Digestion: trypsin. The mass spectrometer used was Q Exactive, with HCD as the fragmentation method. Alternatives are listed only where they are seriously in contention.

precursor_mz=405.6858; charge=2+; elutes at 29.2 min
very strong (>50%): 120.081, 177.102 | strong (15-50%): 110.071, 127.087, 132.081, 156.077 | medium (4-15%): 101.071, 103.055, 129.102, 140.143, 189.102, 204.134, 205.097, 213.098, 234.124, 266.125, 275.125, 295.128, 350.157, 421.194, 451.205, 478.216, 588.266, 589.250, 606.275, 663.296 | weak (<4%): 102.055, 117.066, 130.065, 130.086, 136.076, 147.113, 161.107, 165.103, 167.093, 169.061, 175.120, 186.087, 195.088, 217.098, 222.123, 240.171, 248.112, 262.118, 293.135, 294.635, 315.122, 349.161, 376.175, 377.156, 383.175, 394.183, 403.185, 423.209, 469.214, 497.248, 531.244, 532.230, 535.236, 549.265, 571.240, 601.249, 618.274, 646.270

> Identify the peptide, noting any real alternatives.
FGQGAHHG, 0.99

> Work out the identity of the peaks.
  120.08 Imm-F
  177.10 a2
  110.07 Imm-H
  606.28 y6
  213.10 y2
  101.07 Imm-Q
  663.30 y7
  478.22 y5
  421.19 y4
  266.13 int(GAH)
  275.13 int(HH)
  205.10 b2
  295.13 y6-17^2
  589.25 y6-17
  350.16 y3
  646.27 y7-17
  186.09 int(GQ)
  403.19 y4-18
  394.18 int(QGAH)
  195.09 y2-18